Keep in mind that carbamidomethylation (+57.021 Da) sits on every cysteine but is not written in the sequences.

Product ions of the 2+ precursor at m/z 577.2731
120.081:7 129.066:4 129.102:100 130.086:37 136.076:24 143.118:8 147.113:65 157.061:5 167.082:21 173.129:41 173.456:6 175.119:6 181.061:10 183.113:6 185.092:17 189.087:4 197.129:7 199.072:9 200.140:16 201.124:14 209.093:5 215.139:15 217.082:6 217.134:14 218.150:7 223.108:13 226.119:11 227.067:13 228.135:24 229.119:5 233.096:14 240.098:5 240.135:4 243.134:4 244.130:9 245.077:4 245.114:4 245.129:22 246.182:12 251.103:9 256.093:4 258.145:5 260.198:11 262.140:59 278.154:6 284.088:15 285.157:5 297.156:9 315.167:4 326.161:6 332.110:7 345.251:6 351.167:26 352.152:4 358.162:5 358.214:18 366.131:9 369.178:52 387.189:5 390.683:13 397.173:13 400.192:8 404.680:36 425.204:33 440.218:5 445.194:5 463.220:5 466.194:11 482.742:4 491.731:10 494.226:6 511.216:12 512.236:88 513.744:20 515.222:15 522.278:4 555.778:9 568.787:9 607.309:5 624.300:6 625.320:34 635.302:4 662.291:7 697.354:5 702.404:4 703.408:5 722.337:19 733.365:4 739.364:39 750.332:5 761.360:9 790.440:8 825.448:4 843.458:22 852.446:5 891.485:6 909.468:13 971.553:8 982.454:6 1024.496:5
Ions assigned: 147.113 = y1, 262.140 = y2, 425.204 = y3, 512.236 = y4, 625.320 = y5, 739.364 = y6, 852.446 = y7, 909.468 = y8, 1024.496 = y9, 245.077 = b2, 129.102 = y1-H2O, 130.086 = y1-NH3, 244.130 = y2-H2O, 245.114 = y2-NH3, 494.226 = y4-H2O, 607.309 = y5-H2O, 722.337 = y6-NH3, 227.067 = b2-H2O, 284.088 = b3-H2O, 397.173 = b4-H2O, 511.216 = b5-H2O, 624.300 = b6-H2O, 217.082 = a2, 285.157 = internal-GLN, 297.156 = internal-NIS-H2O, 315.167 = internal-NIS, 366.131 = internal-SYD, 136.076 = immonium Y
Match: EN[Deamidated]GLNISYDK (0.99)
Mods: deamidation on N2 | Calculated mass: 1152.5299 Da | Intensity explained: 46% | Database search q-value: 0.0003 | Protein: Organic solvent tolerance protein OstA (HMPREF0397_0253, D5RAL8) | Protein positions: 466-475 | Taxon: Fusobacterium nucleatum | Observed mass: 1152.532 Da

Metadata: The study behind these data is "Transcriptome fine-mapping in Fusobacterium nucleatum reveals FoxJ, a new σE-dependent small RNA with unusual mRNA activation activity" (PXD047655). Sample organism: Fusobacterium nucleatum subsp. nucleatum ATCC 23726. Protease: trypsin. Fragment spectra were generated by HCD and measured on Orbitrap Fusion.